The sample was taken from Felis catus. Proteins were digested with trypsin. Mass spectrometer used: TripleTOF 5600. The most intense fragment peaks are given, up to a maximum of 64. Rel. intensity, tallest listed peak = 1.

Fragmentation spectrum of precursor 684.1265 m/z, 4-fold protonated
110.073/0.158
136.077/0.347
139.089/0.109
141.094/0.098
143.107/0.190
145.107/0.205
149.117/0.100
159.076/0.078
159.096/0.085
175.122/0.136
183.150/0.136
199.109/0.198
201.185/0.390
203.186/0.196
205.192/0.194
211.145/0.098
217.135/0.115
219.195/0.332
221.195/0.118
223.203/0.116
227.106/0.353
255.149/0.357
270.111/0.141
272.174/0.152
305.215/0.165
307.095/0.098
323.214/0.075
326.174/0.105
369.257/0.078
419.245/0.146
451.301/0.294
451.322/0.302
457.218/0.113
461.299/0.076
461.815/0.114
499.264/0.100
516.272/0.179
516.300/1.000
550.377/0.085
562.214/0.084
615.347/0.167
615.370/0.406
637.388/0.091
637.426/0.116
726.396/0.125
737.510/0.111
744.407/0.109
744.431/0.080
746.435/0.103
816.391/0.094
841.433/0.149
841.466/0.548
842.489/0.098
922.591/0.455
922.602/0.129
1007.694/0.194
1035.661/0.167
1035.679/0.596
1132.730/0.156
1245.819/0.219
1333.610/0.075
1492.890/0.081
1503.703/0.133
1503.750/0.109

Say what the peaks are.
516.300 -> y4, 1035.679 -> b4, 841.466 -> y7, 922.591 -> b3, 615.370 -> y5, 255.149 -> y2-NH3, 227.106 -> PE internal, 1245.819 -> b6, 199.109 -> PE-CO internal, 305.215 -> whole tag, 1132.730 -> b5, 272.174 -> y2, 419.245 -> y3, 175.122 -> y1, 183.150 -> IP-CO internal, 726.396 -> y6-H2O, 737.510 -> b1, 744.407 -> y6, 326.174 -> PEV internal, 746.435 -> b8++, 499.264 -> y4-NH3, 211.145 -> IP internal, 159.076 -> TG internal, 369.257 -> b1++

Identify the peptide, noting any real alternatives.
(+304.21)-K(+304.21)ANIPIMDTGENPEVPFPR, confident

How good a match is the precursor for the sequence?
The mass error is -0.4 ppm, as the calculated m/z is 684.1268.